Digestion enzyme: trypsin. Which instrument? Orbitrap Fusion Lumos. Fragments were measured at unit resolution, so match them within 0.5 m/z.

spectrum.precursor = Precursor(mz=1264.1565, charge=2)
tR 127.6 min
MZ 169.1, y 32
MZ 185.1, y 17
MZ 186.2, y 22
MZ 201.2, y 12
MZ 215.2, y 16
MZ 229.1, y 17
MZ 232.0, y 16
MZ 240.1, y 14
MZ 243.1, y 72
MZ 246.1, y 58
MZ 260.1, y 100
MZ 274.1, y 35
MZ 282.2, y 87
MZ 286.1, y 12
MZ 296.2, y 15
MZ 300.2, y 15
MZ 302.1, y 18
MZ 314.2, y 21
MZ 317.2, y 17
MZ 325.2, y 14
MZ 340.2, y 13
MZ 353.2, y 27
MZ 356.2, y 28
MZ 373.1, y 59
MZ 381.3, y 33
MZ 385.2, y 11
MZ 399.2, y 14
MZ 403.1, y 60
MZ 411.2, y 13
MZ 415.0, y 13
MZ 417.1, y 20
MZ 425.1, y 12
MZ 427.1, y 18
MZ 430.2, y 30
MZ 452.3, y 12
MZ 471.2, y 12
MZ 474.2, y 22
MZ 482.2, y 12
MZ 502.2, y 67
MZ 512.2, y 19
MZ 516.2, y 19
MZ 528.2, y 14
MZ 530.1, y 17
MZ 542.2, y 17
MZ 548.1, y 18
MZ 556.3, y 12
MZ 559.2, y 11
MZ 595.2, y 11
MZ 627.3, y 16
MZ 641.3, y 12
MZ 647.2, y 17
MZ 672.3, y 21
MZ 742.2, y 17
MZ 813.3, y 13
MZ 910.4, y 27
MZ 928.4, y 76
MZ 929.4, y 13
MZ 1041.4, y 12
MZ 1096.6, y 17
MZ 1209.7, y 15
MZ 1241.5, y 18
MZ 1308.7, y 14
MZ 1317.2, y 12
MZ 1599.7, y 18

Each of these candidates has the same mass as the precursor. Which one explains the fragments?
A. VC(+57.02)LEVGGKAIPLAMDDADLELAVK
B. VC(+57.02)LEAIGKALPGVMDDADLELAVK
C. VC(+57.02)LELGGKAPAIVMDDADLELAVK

VC(+57.02)LELGGKAPAIVMDDADLELAVK, option C.

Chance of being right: 99%
Labelled peaks: 229.1 -> y(2)-NH3, 232.0 -> a(2), 246.1 -> y(2), 260.1 -> b(2), 300.2 -> y(3)-NH3, 317.2 -> y(3), 373.1 -> b(3), 430.2 -> y(4), 474.2 -> a(4), 502.2 -> b(4), 542.2 -> y(5)-NH3, 559.2 -> y(5), 672.3 -> b(6) or y(6), 910.4 -> b(9)-H2O, 1096.6 -> b(11), 1209.7 -> b(12), 1308.7 -> b(13), 1599.7 -> y(15)